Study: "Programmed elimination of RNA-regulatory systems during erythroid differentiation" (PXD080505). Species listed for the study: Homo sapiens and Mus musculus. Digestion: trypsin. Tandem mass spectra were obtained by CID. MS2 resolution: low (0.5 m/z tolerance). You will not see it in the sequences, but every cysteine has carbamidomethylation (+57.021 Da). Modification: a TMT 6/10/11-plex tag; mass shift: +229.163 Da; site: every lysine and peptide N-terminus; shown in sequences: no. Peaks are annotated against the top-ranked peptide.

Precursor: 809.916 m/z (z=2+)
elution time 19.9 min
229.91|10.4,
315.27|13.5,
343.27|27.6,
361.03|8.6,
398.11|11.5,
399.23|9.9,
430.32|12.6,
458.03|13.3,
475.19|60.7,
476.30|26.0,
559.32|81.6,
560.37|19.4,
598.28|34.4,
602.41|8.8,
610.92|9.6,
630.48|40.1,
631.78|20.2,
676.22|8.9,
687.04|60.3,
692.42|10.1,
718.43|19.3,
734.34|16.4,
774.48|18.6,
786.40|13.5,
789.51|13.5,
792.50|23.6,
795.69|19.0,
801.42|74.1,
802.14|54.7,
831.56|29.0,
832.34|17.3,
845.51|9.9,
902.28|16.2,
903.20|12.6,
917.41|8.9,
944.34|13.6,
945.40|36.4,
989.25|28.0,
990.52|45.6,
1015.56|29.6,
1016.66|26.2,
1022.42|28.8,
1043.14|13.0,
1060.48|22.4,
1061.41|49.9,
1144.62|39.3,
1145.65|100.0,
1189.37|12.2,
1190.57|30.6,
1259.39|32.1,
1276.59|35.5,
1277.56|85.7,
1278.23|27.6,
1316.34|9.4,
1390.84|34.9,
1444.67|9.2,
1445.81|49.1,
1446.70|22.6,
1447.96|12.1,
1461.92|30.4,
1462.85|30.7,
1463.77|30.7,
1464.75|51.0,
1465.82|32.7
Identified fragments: 475.19 is y4, 845.51 is y8, 1060.48 is y11, 1276.59 is y13, 343.27 is b1, 430.32 is b2, 559.32 is b3, 630.48 is b4, 774.48 is b6, 831.56 is b7, 1015.56 is b9, 1144.62 is b10, 1444.67 is b13, 315.27 is a1, 602.41 is a4, 476.30 is y4 M+1, 560.37 is b3 M+1
Proposed sequence: LSEASGGLAENGER
Chance of being right: 0.99
Not ruled out: none
Theoretical neutral mass: 1617.8161 Da; From protein: Zinc finger CCCH domain-containing protein 15 (Zc3h15, Q3TIV5); Residues: 367-380; Organism: Mus musculus